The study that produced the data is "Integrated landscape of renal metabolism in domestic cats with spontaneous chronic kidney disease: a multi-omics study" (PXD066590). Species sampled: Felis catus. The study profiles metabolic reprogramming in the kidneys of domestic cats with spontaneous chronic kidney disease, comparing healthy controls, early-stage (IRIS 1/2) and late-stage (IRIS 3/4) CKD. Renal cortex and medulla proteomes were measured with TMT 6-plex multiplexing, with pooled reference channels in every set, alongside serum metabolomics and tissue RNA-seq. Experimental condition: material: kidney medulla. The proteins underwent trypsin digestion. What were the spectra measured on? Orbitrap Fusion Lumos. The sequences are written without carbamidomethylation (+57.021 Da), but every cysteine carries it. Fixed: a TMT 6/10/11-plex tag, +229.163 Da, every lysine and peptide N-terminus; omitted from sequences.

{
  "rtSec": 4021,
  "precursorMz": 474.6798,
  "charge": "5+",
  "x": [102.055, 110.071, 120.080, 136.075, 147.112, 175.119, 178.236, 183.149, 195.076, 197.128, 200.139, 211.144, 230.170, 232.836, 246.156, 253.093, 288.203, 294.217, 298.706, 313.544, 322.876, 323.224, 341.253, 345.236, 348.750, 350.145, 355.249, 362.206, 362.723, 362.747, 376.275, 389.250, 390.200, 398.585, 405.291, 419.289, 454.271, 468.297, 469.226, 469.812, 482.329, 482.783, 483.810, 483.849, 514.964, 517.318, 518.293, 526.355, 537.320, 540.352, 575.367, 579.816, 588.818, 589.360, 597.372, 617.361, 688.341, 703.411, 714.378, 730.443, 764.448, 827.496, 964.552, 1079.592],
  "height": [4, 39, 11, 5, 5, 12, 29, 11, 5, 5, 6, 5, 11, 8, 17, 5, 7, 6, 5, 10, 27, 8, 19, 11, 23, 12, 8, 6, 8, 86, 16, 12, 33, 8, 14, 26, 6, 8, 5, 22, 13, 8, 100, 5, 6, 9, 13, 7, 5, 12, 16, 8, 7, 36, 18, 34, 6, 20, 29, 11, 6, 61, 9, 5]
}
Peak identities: Imm-E (102.055) | Imm-H (110.071) | y1 (175.119) | PI-CO internal (183.149) | PI internal (211.144) | cleaved tag (230.170) | DH internal (253.093) | y2 (288.203) | b1++ (294.217) | b4+++ (322.876) | PDH internal (350.145) | b2++ (362.747) | y3 (389.250) | b6+++ (398.585) | b3++ (419.289) | y8++ (482.783) | b4++ (483.810) | b9+++ (514.964) | y4 (518.293) | b5++ (540.352) | y10-H2O++ (579.816) | y10++ (588.818) | b6++ (597.372) | y5 (617.361) | b8++ (703.411) | y6 (730.443) | y7 (827.496) | y8 (964.552) | y9 (1079.592)
Candidates:
1) KHLEINPDHPIVETLR (confidence 99%)
Modified residues: only the fixed ones
Elemental formula: C101[13C]8H179N27[15N]2O29
Cleavages seen: 15 of 15
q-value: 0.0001
Protein's organism: Felis catus
Measured neutral mass: 2368.363 Da
Stretches of unproven order: none